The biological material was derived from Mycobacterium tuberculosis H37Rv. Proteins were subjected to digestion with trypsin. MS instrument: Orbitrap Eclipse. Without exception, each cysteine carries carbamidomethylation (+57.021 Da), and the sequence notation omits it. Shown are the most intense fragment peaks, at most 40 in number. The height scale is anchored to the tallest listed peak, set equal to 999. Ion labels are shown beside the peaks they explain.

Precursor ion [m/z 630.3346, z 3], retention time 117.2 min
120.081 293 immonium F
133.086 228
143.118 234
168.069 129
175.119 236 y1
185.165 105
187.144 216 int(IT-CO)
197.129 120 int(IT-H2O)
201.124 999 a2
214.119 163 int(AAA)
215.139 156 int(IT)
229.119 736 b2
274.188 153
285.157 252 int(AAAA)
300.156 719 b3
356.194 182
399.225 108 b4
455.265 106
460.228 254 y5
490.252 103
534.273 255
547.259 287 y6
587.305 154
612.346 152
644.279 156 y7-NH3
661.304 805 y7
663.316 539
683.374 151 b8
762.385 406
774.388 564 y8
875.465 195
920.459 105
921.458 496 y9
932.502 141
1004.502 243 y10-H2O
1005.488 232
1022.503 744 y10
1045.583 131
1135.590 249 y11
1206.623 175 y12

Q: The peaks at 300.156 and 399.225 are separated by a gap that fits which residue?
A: The peaks are 99.069 apart, matching valine (V) with residue mass 99.068.

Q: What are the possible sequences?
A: DLAVAAAAAITFLNSGGGNR [0.99]

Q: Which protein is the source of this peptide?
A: Uncharacterized protein Rv1480 (Rv1480, P9WLX5), residues 119 to 138.

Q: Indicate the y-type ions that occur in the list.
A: y1, y5, y6, y7, y8, y9, y10, y11 and y12.